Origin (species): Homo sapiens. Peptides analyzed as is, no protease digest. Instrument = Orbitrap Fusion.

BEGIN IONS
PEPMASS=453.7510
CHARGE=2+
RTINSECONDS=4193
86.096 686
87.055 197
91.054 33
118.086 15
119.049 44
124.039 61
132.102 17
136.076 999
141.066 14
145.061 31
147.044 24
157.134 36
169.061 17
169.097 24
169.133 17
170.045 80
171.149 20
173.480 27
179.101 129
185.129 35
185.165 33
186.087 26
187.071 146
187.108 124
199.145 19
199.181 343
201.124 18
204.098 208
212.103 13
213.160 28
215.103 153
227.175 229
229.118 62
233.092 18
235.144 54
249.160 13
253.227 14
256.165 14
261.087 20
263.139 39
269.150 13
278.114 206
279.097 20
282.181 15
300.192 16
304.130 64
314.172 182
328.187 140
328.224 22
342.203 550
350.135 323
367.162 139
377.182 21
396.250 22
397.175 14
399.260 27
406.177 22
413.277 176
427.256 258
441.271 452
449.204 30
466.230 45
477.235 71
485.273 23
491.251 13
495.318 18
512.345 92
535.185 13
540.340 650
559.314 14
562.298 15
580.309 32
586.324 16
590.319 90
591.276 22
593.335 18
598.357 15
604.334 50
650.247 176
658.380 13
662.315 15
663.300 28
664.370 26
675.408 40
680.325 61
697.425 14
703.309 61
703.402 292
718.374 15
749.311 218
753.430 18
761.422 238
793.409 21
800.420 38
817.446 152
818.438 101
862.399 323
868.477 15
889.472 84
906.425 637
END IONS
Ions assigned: y2 +NA at 204.098, y3 +Y at 367.162, y4 +V at 466.230, y6 +DV at 680.325, y7 +I at 793.409, b2 +II at 227.175, b3 +D at 342.203, b4 +V at 441.271, b5 +V at 540.340, b6 +Y at 703.402, b7 +N at 817.446, y2-H2O at 186.087, y2-NH3 at 187.071, y3-NH3 at 350.135, y4-NH3 at 449.204, y6-H2O at 662.315, y6-NH3 at 663.300, b7-NH3 at 800.420, a2 at 199.181, a4 at 413.277, a5 at 512.345, a6 at 675.408, internal VV-CO at 171.149, internal DV-CO at 187.108, internal VV at 199.145, internal ID-CO at 201.124, internal DV at 215.103, internal ID at 229.118, internal VY-CO at 235.144, internal VY at 263.139, internal YN at 278.114, internal DVV at 314.172, internal IDV at 328.187, internal VYN at 377.182, internal IDVV at 427.256, internal DVVY at 477.235, imm(L/I) at 86.096, imm(N) at 87.055, imm(Y) at 136.076
Top hit: IIDVVYNA
Confidence: confident, 99%
Chemical formula: C42H67N9O13
Theoretical neutral mass: 905.4858 Da
Error: +1.8 ppm
Share of listed intensity explained: 69%
Cleavages seen: 7 of 7
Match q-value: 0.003
Protein match: Small ribosomal subunit protein eS8 (RPS8, P62241)
Organism: Homo sapiens
Order not fixed by the main ion series: none